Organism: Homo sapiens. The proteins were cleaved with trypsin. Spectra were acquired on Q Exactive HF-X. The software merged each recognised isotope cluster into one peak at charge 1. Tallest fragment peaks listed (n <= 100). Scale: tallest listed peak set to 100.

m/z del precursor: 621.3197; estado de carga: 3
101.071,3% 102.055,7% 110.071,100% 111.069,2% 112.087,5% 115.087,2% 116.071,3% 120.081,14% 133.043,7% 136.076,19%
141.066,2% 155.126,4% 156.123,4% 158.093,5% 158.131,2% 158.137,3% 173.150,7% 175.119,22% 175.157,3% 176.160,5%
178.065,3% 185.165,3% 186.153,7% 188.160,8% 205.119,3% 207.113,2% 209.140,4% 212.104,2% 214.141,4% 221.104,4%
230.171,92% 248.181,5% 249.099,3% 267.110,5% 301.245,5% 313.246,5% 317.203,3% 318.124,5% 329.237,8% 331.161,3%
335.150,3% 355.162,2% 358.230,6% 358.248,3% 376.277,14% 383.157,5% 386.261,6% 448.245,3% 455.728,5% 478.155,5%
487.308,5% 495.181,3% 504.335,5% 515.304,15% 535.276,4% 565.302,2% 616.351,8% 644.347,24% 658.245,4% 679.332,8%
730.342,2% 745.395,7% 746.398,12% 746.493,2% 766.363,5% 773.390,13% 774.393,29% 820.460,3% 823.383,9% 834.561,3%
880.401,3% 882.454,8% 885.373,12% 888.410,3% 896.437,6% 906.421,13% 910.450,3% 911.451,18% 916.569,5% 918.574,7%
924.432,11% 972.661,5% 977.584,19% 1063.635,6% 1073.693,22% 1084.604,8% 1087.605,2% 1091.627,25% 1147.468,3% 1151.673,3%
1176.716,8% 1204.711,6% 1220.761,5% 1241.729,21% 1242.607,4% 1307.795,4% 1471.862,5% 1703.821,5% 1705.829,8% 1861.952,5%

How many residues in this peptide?
10 amino acid residues.

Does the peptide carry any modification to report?
Yes. What should be reported: a TMT 6/10/11-plex tag on the N-terminus, a TMT 6/10/11-plex tag on K2, carbamidomethylation on C8 and carbamidomethylation on C9.

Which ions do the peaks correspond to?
{"175.12": "y1 +R", "335.15": "y2 +C(+57.02)", "495.18": "y3 +C(+57.02)", "658.25": "y4 +Y", "885.37": "y6 +NL", "1147.47": "y8 +FD", "358.23": "b1 +(+229.16)-Q", "358.25": "b2^2 +K(+229.16)", "977.58": "b4 +FD", "1091.63": "b5 +N", "1204.71": "b6 +L", "158.09": "y1-17", "318.12": "y2-17", "478.16": "y3-17", "834.56": "a3", "1063.64": "a5", "1176.72": "a6", "1861.95": "precursor", "101.07": "imm(Q)", "112.09": "imm(R-17)", "120.08": "imm(F)", "133.04": "imm(C(cam))", "136.08": "imm(Y)", "230.17": "tag ion"}

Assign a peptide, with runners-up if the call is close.
(+229.16)-QK(+229.16)FDNLYC(+57.02)C(+57.02)R
Confidence: very high, 99%

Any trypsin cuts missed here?
1 missed, following K2.